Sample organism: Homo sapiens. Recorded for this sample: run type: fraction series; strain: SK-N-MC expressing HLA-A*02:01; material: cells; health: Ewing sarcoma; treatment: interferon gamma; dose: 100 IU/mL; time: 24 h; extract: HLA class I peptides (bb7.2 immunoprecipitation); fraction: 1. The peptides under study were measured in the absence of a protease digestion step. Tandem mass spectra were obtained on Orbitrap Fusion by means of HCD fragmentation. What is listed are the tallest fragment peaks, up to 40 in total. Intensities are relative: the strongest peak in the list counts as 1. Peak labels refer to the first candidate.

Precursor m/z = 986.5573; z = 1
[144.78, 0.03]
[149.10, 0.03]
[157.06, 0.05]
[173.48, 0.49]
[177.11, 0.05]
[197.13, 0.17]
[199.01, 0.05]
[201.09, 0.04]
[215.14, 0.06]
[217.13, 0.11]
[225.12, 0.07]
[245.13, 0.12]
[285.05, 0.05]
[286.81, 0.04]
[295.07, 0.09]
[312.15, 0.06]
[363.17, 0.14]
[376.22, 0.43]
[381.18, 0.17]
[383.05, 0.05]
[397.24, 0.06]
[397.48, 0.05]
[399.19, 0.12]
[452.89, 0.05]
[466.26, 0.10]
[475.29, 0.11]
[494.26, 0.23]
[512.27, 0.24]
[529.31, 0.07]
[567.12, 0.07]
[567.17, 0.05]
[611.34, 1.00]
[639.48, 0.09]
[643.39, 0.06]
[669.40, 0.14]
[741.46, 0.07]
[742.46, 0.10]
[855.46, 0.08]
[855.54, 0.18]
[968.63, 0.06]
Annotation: {"y3": 376.22, "y4": 475.29, "b2": 225.12, "b3": 312.15, "b4": 399.19, "b5": 512.27, "b6": 611.34, "b8": 855.46, "b4-H2O": 381.18, "b5-H2O": 494.26, "a2": 197.13, "internal-PF-CO": 217.13, "internal-PF": 245.13, "internal-SIVP": 397.24}
Proposed sequence: (-17.03)-QISSIVPFL
Confidence in the match: 99%
Modified residues: cyclisation to pyroglutamate on the N-terminus | Formula: C48H75N9O13 | Calculated mass: 985.5484 Da | Cleavages seen: 6 of 8 | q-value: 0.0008 | Source protein: Protein sel-1 homolog 3 (SEL1L3, Q68CR1) | Order taken from the database: Q1-I2, P7-F8